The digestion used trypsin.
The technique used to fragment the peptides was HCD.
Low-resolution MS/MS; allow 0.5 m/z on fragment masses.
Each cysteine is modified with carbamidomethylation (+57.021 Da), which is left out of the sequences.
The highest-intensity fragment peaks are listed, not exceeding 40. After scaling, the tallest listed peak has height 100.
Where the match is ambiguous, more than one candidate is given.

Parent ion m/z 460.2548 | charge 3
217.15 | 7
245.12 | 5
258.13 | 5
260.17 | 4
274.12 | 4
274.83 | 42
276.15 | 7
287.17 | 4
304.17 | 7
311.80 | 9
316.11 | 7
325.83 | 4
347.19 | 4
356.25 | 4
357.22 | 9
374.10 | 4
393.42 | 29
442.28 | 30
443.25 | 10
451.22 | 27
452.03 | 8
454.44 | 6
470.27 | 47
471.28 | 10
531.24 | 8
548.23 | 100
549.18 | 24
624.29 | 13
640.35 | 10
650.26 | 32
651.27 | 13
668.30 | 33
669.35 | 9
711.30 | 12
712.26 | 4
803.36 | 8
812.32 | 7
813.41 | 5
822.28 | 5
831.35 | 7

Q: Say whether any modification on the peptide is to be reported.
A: No, nothing to report.

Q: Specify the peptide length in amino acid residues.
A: Number of residues: 11.

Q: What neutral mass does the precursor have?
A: Multiplying (m/z − 1.00728) by 3 gives a neutral mass of 1377.743 Da.

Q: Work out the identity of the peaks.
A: 274.83 (y4^2), 287.17 (y2-NH3), 304.17 (y2), 347.19 (y5-H2O^2), 356.25 (y5^2), 357.22 (b3), 442.28 (a4), 451.22 (y3), 452.03 (y3 isotope), 470.27 (b4), 471.28 (b4 isotope), 531.24 (y4-NH3), 548.23 (y4), 549.18 (y4 isotope), 668.30 (b6), 669.35 (b6 isotope), 711.30 (y5), 712.26 (y5 isotope), 812.32 (y6), 831.35 (b7)

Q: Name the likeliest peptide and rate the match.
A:
1. RISLPTYPFER: confident

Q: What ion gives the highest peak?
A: m/z 548.23 is labelled y4, which refers to the last 4 residues (PFER), charge 1+.

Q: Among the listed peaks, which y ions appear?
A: y2, y3, y4, y5 and y6.

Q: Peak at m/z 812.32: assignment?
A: m/z 812.32 is y6: the last 6 residues (TYPFER), charge 1+.